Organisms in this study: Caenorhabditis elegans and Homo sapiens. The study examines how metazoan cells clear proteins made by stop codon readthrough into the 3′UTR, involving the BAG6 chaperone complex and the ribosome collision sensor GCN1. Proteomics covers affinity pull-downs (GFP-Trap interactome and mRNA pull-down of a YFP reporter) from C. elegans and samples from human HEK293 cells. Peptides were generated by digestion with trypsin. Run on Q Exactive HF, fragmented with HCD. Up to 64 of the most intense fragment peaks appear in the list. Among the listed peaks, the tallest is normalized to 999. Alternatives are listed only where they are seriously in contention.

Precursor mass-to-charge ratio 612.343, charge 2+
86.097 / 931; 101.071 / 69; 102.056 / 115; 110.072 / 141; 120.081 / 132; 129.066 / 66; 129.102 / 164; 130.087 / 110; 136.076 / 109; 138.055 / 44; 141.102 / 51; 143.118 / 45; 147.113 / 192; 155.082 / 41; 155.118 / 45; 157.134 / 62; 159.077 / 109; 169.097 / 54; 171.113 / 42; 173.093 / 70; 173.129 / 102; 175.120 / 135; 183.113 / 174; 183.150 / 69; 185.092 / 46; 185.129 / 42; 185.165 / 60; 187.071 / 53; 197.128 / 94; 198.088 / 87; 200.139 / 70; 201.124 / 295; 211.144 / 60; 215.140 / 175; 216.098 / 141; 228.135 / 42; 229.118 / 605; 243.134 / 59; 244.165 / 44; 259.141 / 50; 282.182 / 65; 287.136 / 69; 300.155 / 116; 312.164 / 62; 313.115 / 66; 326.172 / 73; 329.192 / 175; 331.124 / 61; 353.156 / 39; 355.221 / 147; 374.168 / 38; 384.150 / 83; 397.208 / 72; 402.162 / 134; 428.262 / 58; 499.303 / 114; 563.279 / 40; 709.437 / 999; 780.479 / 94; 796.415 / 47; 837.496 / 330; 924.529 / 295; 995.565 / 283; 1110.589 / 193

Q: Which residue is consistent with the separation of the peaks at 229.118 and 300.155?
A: The gap is 71.037, which matches alanine (A), residue mass 71.037.

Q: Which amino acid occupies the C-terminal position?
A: Arginine, symbol R.

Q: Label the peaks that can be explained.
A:
ion	m/z
Imm-L/I	86.097
internal-GA-CO	101.071
internal-GA	129.066
internal-AP-CO	141.102
internal-AV-CO	143.118
internal-GP	155.082
internal-IA-CO	157.134
internal-AS	159.077
internal-AP	169.097
internal-AV	171.113
y1	175.120
internal-PI-CO	183.150
internal-IA	185.129
internal-DA	187.071
internal-ASG-H2O	198.088
a2	201.124
internal-PI	211.144
internal-ASG	216.098
internal-AVG	228.135
b2	229.118
internal-API	282.182
internal-ASGA	287.136
b3	300.155
y3-NH3	312.164
y3	329.192
internal-DASG	331.124
y7^2	355.221
y4	428.262
y5	499.303
y7	709.437
y8	780.479
b9	796.415
y9	837.496
y10	924.529
y11	995.565
y12	1110.589

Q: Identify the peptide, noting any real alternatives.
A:
1. IDASGAPIAVGPR	firm, 99%

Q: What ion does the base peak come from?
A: m/z 709.437 is identified as y7, representing the last 7 residues (PIAVGPR), charge 1+.

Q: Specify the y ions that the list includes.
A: y1, y3, y4, y5, y7, y8, y9, y10, y11 and y12.